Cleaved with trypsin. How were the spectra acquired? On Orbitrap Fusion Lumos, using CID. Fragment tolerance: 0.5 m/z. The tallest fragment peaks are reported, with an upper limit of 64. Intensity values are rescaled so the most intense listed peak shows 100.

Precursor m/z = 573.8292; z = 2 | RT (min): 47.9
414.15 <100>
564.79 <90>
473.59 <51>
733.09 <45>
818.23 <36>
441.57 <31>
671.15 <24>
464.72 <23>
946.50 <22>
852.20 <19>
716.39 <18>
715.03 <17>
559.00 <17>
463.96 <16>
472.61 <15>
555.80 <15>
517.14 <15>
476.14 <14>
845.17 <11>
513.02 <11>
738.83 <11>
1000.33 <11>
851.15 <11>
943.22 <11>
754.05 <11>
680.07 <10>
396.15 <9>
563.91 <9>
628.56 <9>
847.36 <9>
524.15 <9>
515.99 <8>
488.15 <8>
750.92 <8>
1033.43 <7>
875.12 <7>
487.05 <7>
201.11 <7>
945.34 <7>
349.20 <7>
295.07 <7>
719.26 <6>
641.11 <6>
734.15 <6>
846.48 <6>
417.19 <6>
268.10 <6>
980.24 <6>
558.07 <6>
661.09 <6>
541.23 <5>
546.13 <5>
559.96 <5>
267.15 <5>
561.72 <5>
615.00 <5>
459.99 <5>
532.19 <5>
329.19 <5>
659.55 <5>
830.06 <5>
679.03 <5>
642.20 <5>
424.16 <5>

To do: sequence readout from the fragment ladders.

From precursor m/z 573.8292 and charge 2+, the neutral mass comes to 1145.644 Da.

The y-ion series, read from the C-terminus, with a start of 19.018 (water plus a proton):
y(n) 414.15: +395.13 = a gap, left open
y(n) 513.02: +98.87 = V
y(n) 671.15: +158.13 = a mass that would fit A + S, or G + T
y(n) 818.23: +147.08 = F
y(n) 946.50: +128.27 = K/Q
y(n) 1033.43: +86.93 = S
From the last y ion to the whole peptide (MH+): 113.22 = L/I

b-ion series, N-terminus onward, starting at 1.007 (a proton):
b(n) 476.14: +475.13 = a gap, left open
b(n) 733.09: +256.95 = a mass that would fit A + W, or E + K/Q, or R + T
b(n) 830.06: +96.97 = P
b(n) 943.22: +113.16 = L/I
b(n) 1000.33: +57.11 = G
From the last b ion to the whole peptide (MH+ - H2O): 128.31 = K/Q

Partial sequence: LS(K/Q)F<gap 158.13>VPLG(K/Q). Each L may be isoleucine.

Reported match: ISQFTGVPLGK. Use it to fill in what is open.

TG weighs 158.069, for the gap of 158.13.
Its calculated mass is 1145.644 Da, and the precursor gives 1145.644.

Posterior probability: 99%
Fragment assignments: [(396.15, "y_4-H2O+"), (414.15, "y_4+"), (464.72, "y_9-H2O++"), (473.59, "y_9++"), (476.14, "b_4+"), (513.02, "y_5+"), (517.14, "y_10++"), (559.00, "b_5-H2O+"), (564.79, "precursor-H2O++"), (671.15, "y_7+"), (715.03, "b_7-H2O+"), (733.09, "b_7+"), (734.15, "b_7+ isotope"), (818.23, "y_8+"), (830.06, "b_8+"), (943.22, "b_9+"), (946.50, "y_9+"), (1000.33, "b_10+"), (1033.43, "y_10+")]